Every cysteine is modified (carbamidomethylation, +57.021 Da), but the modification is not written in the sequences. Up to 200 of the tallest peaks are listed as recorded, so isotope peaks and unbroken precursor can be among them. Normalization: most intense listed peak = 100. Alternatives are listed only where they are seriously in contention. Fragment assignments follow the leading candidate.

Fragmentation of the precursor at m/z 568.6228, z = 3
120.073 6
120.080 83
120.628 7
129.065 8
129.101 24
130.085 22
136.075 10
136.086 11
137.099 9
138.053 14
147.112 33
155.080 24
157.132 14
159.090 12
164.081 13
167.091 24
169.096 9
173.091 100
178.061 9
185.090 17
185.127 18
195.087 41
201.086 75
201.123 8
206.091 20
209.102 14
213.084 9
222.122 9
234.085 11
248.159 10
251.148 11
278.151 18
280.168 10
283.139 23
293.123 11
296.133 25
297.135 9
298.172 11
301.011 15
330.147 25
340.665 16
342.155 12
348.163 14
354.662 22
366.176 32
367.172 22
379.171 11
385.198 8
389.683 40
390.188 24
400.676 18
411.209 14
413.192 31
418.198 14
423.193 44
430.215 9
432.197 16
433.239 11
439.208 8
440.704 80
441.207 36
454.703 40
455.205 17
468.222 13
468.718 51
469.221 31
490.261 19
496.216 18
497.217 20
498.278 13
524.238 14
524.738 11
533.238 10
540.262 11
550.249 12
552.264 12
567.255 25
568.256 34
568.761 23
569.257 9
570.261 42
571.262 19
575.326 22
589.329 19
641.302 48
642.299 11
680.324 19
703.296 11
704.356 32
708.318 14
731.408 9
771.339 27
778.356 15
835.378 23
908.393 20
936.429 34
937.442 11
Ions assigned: F immonium 120.080, y1-H2O 129.101, y1-NH3 130.085, y1 147.112, a2 157.132, b2 185.127, y2 248.159, y5 433.239, y6 490.261, y7 589.329, y8 704.356
Rank 1: LAGSEPANFLDVGGGATK, 90%
Modifications: none
Theoretical neutral mass: 1702.8526 Da
Error: -3.5 ppm
Backbone bonds with an ion: 7 of 17
Protein's organism: Nitrospira moscoviensis
Neutral mass: 1702.847 Da
Stretches of unproven order: L1-A2, G3-L10, G14-A16

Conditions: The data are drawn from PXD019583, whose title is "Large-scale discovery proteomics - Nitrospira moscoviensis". The origin of the sample is Nitrospira moscoviensis. Recorded for this sample: run type: fraction series; strain: M-1; genome: NZ_CP011801.1; material: cells; medium: NOB mineral salts medium with nitrite; setting: membrane bioreactor, steady state; extract: soluble protein fraction, high pH reversed-phase fractionated; fraction: high pH fraction 5. Cleaved with trypsin. The experiment used Q Exactive as its mass spectrometer.